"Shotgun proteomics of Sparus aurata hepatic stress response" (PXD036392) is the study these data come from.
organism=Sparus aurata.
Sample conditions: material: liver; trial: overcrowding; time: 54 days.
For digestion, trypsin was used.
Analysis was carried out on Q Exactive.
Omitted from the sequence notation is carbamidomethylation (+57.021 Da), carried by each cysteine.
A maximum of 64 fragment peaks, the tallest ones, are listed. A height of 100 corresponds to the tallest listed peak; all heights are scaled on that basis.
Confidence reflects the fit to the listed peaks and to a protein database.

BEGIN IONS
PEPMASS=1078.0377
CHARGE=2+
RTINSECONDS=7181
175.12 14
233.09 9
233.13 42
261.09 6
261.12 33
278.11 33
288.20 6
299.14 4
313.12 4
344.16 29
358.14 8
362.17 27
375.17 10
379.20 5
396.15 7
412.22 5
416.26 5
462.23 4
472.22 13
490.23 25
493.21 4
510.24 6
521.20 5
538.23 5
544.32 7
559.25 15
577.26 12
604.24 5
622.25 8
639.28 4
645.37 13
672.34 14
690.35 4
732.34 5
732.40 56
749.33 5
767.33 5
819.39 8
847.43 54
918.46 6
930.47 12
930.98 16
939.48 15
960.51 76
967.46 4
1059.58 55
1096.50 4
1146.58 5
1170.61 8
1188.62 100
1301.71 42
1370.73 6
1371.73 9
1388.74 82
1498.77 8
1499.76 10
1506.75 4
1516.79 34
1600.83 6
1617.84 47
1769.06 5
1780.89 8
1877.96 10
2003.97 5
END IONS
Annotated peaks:
mz,ion
175.12,y1
233.13,internal PY-CO
261.09,b2-NH3
261.12,internal PY
278.11,b2
288.20,y2
344.16,internal PYT-H2O
358.14,b3-NH3
362.17,internal PYT
375.17,b3
416.26,y3
490.23,internal PYTQ
510.24,a4
521.20,b4-NH3
538.23,b4
544.32,y4
577.26,internal PYTQS
622.25,b5-NH3
639.28,b5
645.37,y5
690.35,internal PYTQSI
732.40,y6
749.33,b6-H2O
767.33,b6
847.43,y7
930.47,y16-H2O^2
930.98,y16-NH3^2
939.48,y16^2
960.51,y8
967.46,b8
1059.58,y9
1170.61,y10-H2O
1188.62,y10
1301.71,y11
1370.73,y12-H2O
1371.73,y12-H2O isotope
1388.74,y12
1498.77,y13-H2O
1499.76,y13-NH3
1516.79,y13
1600.83,y14-NH3
1617.84,y14
1780.89,y15
1877.96,y16
Ranking:
- YNPYTQSIEVLDSTQQLR: 99%
Elemental formula: C94H147N25O33; Monoisotopic mass: 2154.0593 Da; Share of listed intensity explained: 88%; Cleavages seen: 16 of 17; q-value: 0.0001; Protein match: Phenylalanine-4-hydroxylase (PAH, A0A671WTF0); Residues whose order the peaks leave open: Y1-N2